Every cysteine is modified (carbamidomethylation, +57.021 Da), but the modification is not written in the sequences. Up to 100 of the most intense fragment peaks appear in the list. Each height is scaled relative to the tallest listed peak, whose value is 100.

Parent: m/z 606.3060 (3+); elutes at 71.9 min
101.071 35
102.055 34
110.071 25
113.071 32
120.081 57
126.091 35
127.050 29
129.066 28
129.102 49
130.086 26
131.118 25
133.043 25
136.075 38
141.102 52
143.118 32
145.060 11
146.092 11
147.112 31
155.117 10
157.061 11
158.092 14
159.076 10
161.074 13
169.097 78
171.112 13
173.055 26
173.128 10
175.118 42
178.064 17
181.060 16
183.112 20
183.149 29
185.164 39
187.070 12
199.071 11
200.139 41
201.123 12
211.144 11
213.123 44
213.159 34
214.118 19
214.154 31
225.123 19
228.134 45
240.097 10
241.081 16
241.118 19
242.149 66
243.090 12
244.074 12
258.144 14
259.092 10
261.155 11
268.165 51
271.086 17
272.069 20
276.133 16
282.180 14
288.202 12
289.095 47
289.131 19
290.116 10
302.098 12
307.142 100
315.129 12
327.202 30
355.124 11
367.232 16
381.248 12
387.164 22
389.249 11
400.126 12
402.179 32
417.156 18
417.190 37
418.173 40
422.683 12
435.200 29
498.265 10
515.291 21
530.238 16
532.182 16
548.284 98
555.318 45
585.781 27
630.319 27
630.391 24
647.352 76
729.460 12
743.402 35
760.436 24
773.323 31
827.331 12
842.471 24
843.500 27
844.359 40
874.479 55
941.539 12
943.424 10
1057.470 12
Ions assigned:
y1+ +K: 147.112
y2+ +C: 307.142
y3+ +Q: 435.200
y4+ +L: 548.284
y5+ +V: 647.352
y6+ +L: 760.436
y7+ +N: 874.479
b2+ +LQ: 242.149
b3+ +C: 402.179
b4+ +Q: 530.238
b6+ +QD: 773.323
b7+ +A: 844.359
b8+ +V: 943.424
b9+ +N: 1057.470
y1-H2O+: 129.102
y1-NH3+: 130.086
y2-H2O+: 289.131
y2-NH3+: 290.116
y3-H2O+: 417.190
y3-NH3+: 418.173
b2-NH3+: 225.123
b7-NH3+: 827.331
a2+: 214.154
internal QDA: 315.129
internal VNL: 327.202
internal QCQ: 417.156
internal CQQD: 532.182
imm Q: 101.071
imm C(cam): 133.043
Candidate: LQCQQDAVNLVLQCK
Est. probability: 99%
Modified residues: only the fixed ones; Precursor error: -0.5 ppm; Intensity explained: 38%; Cleavages seen: 12 of 14; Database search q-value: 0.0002; Protein match: 26S proteasome non-ATPase regulatory subunit 4 (bma-rpn-10, A0A0K0J2P8); Position in protein: 26-40; Taxon: Brugia malayi; Observed mass: 1815.896 Da; Residues the ladder does not order: L1-Q2, Q5-D6

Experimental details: The sample originates from Brugia malayi. Digestion enzyme: trypsin. Instrument: Q Exactive (fragmentation by HCD).